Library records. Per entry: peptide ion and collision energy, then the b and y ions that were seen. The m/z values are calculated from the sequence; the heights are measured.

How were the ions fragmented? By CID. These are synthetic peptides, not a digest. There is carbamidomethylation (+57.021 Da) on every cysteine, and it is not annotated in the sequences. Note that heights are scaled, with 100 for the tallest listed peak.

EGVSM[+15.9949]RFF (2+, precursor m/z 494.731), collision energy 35
166.09 (I=77) = y1+
187.07 (I=10) = b2+
286.14 (I=9) = b3+
313.15 (I=21) = y2+
338.66 (I=1) = b6++
352.17 (I=67) = y5++
373.17 (I=3) = b4+
401.70 (I=26) = y6++
430.21 (I=2) = y7++
469.26 (I=100) = y3+
520.21 (I=2) = b5+
616.29 (I=49) = y4+
676.31 (I=3) = b6+
703.32 (I=89) = y5+
802.39 (I=4) = y6+
823.38 (I=11) = b7+
859.41 (I=1) = y7+

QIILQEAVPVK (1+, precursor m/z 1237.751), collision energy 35
355.23 (I=4) = b3+
442.30 (I=17) = y4+
468.32 (I=8) = b4+
513.34 (I=16) = y5+
596.38 (I=7) = b5+
642.38 (I=10) = y6+
725.42 (I=24) = b6+
770.44 (I=5) = y7+
796.46 (I=80) = b7+
883.52 (I=10) = y8+
895.52 (I=100) = b8+
992.58 (I=12) = b9+
996.61 (I=5) = y9+
1091.65 (I=10) = b10+
1109.69 (I=5) = y10+

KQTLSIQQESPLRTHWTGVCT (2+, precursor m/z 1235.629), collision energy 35
436.19 (I=1) = y4+
471.29 (I=4) = b4+
537.23 (I=3) = y5+
558.32 (I=2) = b5+
664.33 (I=1) = y11++
671.41 (I=7) = b6+
723.31 (I=10) = y6+
799.47 (I=5) = b7+
860.37 (I=10) = y7+
874.48 (I=8) = b15++
900.43 (I=2) = y15++
927.53 (I=7) = b8+
961.42 (I=10) = y8+
967.52 (I=38) = b16++
1000.49 (I=6) = y17++
1018.04 (I=34) = b17++
1046.55 (I=19) = b18++
1056.57 (I=22) = b9+
1096.08 (I=100) = b19++
1107.55 (I=23) = y19++
1117.52 (I=17) = y9+
1143.60 (I=16) = b10+
1171.58 (I=24) = y20++
1176.10 (I=48) = b20++
1240.65 (I=1) = b11+
1327.66 (I=36) = y11+
1353.74 (I=8) = b12+
1414.69 (I=42) = y12+
1509.84 (I=15) = b13+
1543.73 (I=17) = y13+
1610.89 (I=10) = b14+
1671.79 (I=14) = y14+
1747.94 (I=27) = b15+
1799.85 (I=17) = y15+
1912.93 (I=7) = y16+
1934.02 (I=11) = b16+
1999.97 (I=9) = y17+

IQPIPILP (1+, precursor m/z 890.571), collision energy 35
339.20 (I=4) = b3+
342.24 (I=5) = y3+
439.29 (I=24) = y4+
452.29 (I=3) = b4+
549.34 (I=12) = b5+
552.38 (I=7) = y5+
649.43 (I=17) = y6+
662.42 (I=17) = b6+
775.51 (I=100) = b7+

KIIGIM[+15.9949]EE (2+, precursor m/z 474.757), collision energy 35
148.06 (I=3) = y1+
242.19 (I=11) = b2+
277.10 (I=10) = y2+
336.71 (I=6) = b6++
355.27 (I=43) = b3+
401.23 (I=9) = b7++
412.29 (I=3) = b4+
424.14 (I=100) = y3+
525.38 (I=96) = b5+
537.22 (I=2) = y4+
594.24 (I=39) = y5+
672.41 (I=28) = b6+
707.33 (I=24) = y6+
801.45 (I=12) = b7+

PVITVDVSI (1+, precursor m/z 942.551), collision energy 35
310.21 (I=22) = b3+
411.26 (I=21) = b4+
510.33 (I=26) = b5+
532.30 (I=1) = y5+
625.36 (I=92) = b6+
633.35 (I=9) = y6+
724.42 (I=100) = b7+
746.43 (I=6) = y7+
811.46 (I=71) = b8+

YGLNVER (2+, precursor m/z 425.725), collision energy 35
175.12 (I=17) = y1+
221.09 (I=47) = b2+
304.16 (I=48) = y2+
315.68 (I=16) = y5++
334.18 (I=20) = b3+
344.19 (I=2) = y6++
403.23 (I=73) = y3+
448.22 (I=10) = b4+
517.27 (I=100) = y4+
547.29 (I=9) = b5+
630.36 (I=66) = y5+
676.33 (I=5) = b6+
687.38 (I=55) = y6+

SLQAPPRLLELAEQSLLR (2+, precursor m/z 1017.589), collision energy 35
329.18 (I=7) = b3+
400.22 (I=10) = b4+
401.29 (I=7) = y3+
488.32 (I=7) = y4+
488.80 (I=3) = b9++
497.27 (I=7) = b5+
553.32 (I=3) = b10++
586.34 (I=3) = y10++
594.32 (I=17) = b6+
609.86 (I=10) = b11++
616.38 (I=72) = y5+
642.88 (I=10) = y11++
645.38 (I=14) = b12++
709.90 (I=7) = b13++
720.93 (I=10) = y12++
745.42 (I=14) = y6+
750.43 (I=21) = b7+
769.46 (I=14) = y13++
773.93 (I=7) = b14++
816.46 (I=34) = y7+
817.45 (I=55) = b15++
853.50 (I=48) = y15++
863.51 (I=10) = b8+
873.99 (I=24) = b16++
917.53 (I=28) = y16++
929.54 (I=97) = y8+
930.53 (I=62) = b17++
974.07 (I=76) = y17++
976.59 (I=59) = b9+
1058.58 (I=17) = y9+
1105.64 (I=97) = b10+
1171.67 (I=34) = y10+
1218.72 (I=24) = b11+
1284.75 (I=55) = y11+
1289.76 (I=34) = b12+
1418.80 (I=100) = b13+
1440.85 (I=3) = y12+
1537.91 (I=7) = y13+
1546.86 (I=14) = b14+
1633.89 (I=7) = b15+
1634.96 (I=10) = y14+
1746.97 (I=14) = b16+
1860.06 (I=38) = b17+

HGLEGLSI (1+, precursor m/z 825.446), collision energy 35
308.17 (I=6) = b3+
332.22 (I=1) = y3+
437.21 (I=25) = b4+
494.24 (I=10) = b5+
518.28 (I=3) = y5+
607.32 (I=100) = b6+
631.37 (I=9) = y6+
688.39 (I=4) = y7+
694.35 (I=63) = b7+

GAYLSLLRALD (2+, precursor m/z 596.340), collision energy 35
247.13 (I=5) = y2+
292.13 (I=5) = b3+
318.17 (I=5) = y3+
405.21 (I=4) = b4+
437.76 (I=3) = b8++
473.28 (I=38) = b9++
474.27 (I=24) = y4+
492.25 (I=5) = b5+
529.82 (I=100) = b10++
532.31 (I=5) = y9++
567.83 (I=6) = y10++
587.35 (I=44) = y5+
605.33 (I=3) = b6+
700.44 (I=7) = y6+
718.41 (I=8) = b7+
787.47 (I=12) = y7+
874.51 (I=14) = b8+
900.55 (I=2) = y8+
945.55 (I=49) = b9+
1058.64 (I=3) = b10+

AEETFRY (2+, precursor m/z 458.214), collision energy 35
182.08 (I=54) = y1+
201.09 (I=52) = b2+
293.65 (I=6) = y4++
330.13 (I=14) = b3+
338.18 (I=10) = y2+
358.17 (I=10) = y5++
367.68 (I=17) = b6++
422.70 (I=5) = y6++
431.18 (I=14) = b4+
485.25 (I=22) = y3+
578.25 (I=2) = b5+
586.30 (I=39) = y4+
715.34 (I=100) = y5+
734.35 (I=49) = b6+

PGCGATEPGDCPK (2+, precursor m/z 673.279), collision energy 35
244.17 (I=15) = y2+
315.11 (I=28) = b3+
372.13 (I=16) = b4+
401.67 (I=3) = y7++
404.20 (I=87) = y3+
443.17 (I=40) = b5+
487.72 (I=3) = y9++
516.23 (I=5) = y10++
519.22 (I=17) = y4+
544.22 (I=12) = b6+
576.24 (I=15) = y5+
596.24 (I=21) = y11++
624.75 (I=13) = y12++
770.31 (I=4) = b8+
802.34 (I=45) = y7+
827.34 (I=3) = b9+
903.39 (I=100) = y8+
942.36 (I=68) = b10+
974.42 (I=31) = y9+
1031.45 (I=49) = y10+
1102.39 (I=15) = b11+
1191.48 (I=11) = y11+
1248.50 (I=15) = y12+

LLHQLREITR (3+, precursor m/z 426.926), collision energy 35
227.18 (I=4) = b2+
337.70 (I=1) = y5++
364.23 (I=3) = b3+
381.24 (I=1) = b6++
389.25 (I=14) = y3+
394.24 (I=5) = y6++
458.27 (I=10) = y7++
518.29 (I=3) = y4+
526.80 (I=100) = y8++
583.34 (I=6) = y9++

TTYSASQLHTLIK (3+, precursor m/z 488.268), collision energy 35
203.10 (I=8) = b2+
470.28 (I=5) = y8++
505.80 (I=3) = y9++
549.32 (I=13) = y10++
630.85 (I=100) = y11++
681.37 (I=3) = y12++